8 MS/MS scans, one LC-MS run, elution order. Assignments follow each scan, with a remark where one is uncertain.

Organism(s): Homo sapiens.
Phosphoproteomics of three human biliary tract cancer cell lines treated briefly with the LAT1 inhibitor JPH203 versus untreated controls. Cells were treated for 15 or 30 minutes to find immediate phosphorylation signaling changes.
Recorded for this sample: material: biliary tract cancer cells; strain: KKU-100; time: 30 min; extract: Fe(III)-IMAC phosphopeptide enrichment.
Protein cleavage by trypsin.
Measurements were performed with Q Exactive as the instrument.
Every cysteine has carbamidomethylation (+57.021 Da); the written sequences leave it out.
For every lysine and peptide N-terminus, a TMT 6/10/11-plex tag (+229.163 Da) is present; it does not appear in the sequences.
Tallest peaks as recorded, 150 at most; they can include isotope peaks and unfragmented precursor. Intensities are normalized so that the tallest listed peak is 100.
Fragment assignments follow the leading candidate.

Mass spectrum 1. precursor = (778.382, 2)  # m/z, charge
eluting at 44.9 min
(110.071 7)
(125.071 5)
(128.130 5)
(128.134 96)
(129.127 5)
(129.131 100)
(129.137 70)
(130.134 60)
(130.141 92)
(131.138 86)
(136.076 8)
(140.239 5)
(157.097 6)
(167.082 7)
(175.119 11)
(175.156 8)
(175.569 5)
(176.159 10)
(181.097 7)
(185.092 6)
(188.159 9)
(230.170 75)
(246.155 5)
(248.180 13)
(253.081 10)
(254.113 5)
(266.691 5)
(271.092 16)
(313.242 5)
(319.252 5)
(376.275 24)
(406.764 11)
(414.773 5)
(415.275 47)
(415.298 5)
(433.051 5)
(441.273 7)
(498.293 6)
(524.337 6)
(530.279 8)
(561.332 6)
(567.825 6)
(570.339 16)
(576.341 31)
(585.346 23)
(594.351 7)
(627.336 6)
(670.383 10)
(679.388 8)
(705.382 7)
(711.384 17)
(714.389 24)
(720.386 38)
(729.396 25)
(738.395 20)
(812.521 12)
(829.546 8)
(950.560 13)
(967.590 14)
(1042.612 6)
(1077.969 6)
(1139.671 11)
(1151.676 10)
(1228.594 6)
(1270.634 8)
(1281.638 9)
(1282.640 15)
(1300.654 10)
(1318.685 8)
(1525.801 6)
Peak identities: -
ID: no confident match

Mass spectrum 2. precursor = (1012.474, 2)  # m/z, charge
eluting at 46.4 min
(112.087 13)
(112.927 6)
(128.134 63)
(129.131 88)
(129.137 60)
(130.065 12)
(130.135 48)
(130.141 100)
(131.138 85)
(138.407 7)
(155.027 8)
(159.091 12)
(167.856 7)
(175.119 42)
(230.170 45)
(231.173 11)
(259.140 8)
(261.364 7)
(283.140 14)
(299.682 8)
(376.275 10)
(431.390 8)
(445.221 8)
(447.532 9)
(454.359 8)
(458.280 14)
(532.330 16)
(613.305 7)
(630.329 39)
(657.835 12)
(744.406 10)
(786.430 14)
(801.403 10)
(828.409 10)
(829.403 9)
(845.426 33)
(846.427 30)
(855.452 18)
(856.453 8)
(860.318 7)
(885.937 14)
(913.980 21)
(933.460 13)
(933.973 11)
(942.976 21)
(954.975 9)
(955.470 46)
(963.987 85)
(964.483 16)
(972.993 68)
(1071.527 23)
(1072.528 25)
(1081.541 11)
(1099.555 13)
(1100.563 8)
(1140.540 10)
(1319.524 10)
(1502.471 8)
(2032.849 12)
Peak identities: -
ID: no reliable match

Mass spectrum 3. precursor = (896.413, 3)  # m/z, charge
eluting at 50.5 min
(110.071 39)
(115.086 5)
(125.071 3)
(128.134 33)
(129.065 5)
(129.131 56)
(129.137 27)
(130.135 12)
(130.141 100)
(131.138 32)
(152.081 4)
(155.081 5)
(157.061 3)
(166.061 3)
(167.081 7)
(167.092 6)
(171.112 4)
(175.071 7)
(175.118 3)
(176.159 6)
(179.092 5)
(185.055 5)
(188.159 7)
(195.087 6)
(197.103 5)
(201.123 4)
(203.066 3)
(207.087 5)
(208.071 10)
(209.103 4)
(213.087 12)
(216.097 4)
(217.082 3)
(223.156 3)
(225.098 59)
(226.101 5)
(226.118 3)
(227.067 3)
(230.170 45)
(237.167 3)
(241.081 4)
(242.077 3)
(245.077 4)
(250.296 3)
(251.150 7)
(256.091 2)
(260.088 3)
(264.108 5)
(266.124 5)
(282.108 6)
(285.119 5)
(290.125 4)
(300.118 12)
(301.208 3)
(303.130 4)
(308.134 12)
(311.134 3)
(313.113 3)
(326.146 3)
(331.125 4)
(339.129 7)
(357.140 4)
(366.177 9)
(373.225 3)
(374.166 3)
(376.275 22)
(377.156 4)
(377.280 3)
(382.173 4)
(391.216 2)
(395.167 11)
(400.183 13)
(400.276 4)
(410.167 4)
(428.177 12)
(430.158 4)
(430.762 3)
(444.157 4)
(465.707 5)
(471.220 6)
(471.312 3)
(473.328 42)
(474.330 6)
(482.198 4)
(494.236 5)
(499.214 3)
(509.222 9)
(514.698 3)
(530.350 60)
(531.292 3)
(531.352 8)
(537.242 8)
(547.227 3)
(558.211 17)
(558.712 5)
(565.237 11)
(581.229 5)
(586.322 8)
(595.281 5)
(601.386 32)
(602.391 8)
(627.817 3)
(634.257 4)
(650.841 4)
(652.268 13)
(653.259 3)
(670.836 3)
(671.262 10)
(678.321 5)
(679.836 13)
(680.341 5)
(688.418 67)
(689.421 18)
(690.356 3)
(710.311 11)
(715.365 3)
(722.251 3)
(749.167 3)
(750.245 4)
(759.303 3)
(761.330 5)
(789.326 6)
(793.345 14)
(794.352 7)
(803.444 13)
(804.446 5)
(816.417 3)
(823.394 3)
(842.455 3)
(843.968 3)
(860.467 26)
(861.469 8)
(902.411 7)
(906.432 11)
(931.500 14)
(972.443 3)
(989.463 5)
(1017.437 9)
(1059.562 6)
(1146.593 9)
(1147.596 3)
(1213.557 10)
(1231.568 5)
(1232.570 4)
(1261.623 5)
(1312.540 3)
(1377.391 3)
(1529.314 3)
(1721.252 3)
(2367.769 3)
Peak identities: -
ID: no peptide assigned

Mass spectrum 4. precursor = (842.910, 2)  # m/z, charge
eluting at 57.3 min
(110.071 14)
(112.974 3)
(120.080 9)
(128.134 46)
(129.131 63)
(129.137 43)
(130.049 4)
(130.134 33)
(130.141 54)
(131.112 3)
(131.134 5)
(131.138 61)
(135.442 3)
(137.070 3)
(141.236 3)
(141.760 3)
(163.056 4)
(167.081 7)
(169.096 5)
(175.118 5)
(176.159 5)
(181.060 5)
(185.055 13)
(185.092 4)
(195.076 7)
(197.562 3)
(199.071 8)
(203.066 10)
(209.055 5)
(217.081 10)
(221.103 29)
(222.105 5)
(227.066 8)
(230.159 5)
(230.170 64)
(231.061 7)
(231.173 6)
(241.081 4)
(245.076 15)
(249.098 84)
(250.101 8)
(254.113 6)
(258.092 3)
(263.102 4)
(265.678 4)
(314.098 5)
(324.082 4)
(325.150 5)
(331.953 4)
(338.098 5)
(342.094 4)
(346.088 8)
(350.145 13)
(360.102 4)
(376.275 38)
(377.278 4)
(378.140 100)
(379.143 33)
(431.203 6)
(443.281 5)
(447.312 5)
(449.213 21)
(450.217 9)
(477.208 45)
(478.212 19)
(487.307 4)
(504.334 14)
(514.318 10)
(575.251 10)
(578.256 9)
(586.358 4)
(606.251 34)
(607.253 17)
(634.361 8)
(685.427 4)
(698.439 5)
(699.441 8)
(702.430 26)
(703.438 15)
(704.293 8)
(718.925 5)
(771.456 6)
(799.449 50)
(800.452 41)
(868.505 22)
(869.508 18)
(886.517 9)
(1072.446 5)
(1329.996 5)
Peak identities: -
ID: unidentified

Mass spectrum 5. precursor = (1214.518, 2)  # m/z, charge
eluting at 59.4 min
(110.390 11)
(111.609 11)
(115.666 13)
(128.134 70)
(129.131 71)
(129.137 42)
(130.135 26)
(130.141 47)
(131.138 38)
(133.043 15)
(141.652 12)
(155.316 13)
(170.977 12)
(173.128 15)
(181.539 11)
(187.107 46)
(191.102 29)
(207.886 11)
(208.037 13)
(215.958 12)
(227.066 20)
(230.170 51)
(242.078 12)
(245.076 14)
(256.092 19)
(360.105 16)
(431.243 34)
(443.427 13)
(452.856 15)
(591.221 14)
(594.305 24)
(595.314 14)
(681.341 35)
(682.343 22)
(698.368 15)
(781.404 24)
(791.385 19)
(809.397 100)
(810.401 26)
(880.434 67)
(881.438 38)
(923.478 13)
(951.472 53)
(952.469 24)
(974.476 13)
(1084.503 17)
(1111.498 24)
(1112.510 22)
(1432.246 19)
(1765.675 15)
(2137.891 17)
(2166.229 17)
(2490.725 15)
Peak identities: 128.134: reporter; 129.131: reporter; 129.137: reporter; 130.135: reporter; 130.141: reporter; 131.138: reporter; 133.043: imm(C(cam)); 187.107: internal VS; 191.102: y(2); 230.170: cleaved tag; 431.243: b(3); 594.305: b(4); 595.314: b(4) 13C; 681.341: b(5); 682.343: b(5) 13C; 781.404: a(6); 791.385: b(6)-H2O; 809.397: b(6); 810.401: b(6) 13C; 880.434: b(7); 881.438: b(7) 13C; 923.478: a(8); 951.472: b(8); 952.469: b(8) 13C; 1111.498: b(9); 1112.510: b(9) 13C
ID: GGSYSQAACSDSAQGS(ph)DVSLTA
Probability: 30%
Other candidates: GGSYSQAACSDS(ph)AQGSDVSLTA, 25%; GGSYSQAACSDSAQGSDVS(ph)LTA, 20%; GGSYSQAACS(ph)DSAQGSDVSLTA, 15%
Organism: Homo sapiens

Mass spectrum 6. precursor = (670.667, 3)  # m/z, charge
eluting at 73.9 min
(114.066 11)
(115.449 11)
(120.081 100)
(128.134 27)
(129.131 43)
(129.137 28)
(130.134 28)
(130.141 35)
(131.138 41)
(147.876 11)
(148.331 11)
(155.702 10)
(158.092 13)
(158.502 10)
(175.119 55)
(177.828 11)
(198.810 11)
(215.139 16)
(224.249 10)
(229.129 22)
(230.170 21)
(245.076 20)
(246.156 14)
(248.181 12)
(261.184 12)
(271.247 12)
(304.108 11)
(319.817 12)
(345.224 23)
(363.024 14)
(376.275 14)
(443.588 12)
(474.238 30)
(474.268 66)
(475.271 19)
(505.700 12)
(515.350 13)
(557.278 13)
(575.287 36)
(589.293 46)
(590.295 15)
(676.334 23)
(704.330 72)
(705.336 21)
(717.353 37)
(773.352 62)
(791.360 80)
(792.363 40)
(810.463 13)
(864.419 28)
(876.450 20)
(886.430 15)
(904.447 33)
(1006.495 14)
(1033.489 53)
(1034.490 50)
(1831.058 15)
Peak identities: -
ID: no peptide assigned

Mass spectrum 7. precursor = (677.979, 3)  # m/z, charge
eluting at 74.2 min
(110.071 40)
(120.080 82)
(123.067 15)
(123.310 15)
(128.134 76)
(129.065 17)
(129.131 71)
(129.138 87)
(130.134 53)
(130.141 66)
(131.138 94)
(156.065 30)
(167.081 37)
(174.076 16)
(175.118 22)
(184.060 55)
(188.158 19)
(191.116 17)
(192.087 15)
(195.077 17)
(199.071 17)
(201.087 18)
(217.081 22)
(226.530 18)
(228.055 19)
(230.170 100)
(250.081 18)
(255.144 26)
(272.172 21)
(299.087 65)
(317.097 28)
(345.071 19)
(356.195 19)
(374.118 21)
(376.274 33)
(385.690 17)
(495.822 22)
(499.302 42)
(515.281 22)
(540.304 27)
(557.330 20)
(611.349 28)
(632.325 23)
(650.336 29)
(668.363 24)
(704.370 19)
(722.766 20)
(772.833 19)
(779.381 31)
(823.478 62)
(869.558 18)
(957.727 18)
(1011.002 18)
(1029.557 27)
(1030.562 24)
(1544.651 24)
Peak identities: -
ID: no peptide assigned

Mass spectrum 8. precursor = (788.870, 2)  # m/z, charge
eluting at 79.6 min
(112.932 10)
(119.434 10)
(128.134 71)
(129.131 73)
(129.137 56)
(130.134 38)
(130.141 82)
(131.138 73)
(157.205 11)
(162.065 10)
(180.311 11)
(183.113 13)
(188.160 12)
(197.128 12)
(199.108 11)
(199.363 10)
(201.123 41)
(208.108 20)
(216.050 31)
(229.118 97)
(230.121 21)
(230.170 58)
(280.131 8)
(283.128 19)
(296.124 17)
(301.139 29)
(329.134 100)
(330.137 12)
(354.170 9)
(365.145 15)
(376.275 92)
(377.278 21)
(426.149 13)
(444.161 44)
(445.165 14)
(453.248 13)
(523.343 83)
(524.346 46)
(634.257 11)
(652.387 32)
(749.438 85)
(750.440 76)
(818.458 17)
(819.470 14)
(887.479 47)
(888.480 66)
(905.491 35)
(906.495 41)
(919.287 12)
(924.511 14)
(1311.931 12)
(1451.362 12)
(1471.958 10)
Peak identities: -
ID: unassigned